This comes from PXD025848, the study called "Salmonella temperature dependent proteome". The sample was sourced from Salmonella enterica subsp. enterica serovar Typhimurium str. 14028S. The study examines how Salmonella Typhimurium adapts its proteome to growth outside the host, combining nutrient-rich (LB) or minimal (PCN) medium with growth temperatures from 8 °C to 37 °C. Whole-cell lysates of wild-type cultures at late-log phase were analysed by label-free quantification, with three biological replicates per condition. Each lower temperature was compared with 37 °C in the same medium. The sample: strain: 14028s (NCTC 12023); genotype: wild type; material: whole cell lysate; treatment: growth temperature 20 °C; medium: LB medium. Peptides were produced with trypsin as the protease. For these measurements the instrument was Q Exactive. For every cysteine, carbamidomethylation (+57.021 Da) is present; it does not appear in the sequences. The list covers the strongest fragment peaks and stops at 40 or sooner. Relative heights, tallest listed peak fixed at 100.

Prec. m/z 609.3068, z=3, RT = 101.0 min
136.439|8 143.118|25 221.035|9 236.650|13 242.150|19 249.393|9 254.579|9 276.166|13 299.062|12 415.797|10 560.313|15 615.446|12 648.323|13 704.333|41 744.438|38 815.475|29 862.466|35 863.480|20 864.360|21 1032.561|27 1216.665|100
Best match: RLFIVDAFCGANADTR, probability 0.90
Modifications: only the fixed ones | Chemical formula: C79H124N24O24S | Error: +2.4 ppm | Explained intensity: 30% | Bonds covered: 5 of 15 | Residues the ladder does not order: R1-D6, G10-D14, T15-R16
Matched peaks:
mz,ion
276.166,y2
704.333,y7
864.360,y8
744.438,b6
815.475,b7